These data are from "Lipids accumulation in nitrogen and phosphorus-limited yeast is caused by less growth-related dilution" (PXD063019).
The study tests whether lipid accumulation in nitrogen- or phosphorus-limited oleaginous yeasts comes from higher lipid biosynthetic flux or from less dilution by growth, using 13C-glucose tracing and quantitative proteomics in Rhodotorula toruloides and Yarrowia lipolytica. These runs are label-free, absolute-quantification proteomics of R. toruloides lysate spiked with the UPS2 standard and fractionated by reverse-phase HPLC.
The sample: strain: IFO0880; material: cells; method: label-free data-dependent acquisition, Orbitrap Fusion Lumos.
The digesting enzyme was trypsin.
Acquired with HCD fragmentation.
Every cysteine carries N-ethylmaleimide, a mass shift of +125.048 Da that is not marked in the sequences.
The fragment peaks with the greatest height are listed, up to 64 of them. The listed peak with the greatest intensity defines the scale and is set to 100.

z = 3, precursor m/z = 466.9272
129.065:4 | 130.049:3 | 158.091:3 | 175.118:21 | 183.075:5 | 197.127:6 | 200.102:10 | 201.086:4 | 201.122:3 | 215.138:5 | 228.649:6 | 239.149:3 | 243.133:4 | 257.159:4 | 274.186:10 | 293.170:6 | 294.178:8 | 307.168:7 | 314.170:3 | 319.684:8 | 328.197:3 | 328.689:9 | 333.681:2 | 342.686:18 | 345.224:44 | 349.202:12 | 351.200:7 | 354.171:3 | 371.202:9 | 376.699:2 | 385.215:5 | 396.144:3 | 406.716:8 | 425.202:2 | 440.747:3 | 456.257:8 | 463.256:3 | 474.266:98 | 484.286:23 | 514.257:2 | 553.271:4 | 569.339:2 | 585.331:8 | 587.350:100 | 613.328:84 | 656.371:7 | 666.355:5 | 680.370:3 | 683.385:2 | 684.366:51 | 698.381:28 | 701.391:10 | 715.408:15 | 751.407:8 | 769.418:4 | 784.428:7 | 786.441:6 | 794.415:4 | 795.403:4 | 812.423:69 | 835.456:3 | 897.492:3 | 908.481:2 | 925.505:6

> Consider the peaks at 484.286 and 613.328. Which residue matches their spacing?
Here the gap is 129.042, a match for glutamate (E) with its residue mass of 129.043.

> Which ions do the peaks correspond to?
587.350 y5 | 474.266 y4 | 613.328 b5 | 812.423 b7 | 684.366 b6 | 345.224 y3 | 698.381 y6-17 | 484.286 b4 | 175.118 y1 | 342.686 b6^2+ | 715.408 y6 | 349.202 y6-18^2+ | 200.102 int(AQ) | 274.186 y2 | 371.202 b3 | 585.331 a5 | 294.178 y5^2+ | 456.257 y4-18 | 406.716 b7^2+ | 784.428 a7 | 307.168 b5^2+ | 656.371 a6 | 786.441 y7 | 925.505 b8 | 215.138 int(LE-28) | 666.355 b6-18 | 385.215 y7-17^2+ | 183.075 int(EA-18) | 243.133 int(LE) | 769.418 y7-17 | 794.415 b7-18 | 201.086 int(EA) | 795.403 b7-17 | 257.159 y2-17 | 158.091 y1-17 | 314.170 int(LEA) | 328.197 y3-17 | 239.149 b2-17 | 463.256 b8^2+ | 908.481 b8-17 | 333.681 b6-18^2+ | 514.257 int(RDLE) | 569.339 y5-18

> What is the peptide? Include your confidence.
1) VRDLEAQLEAVR (0.99)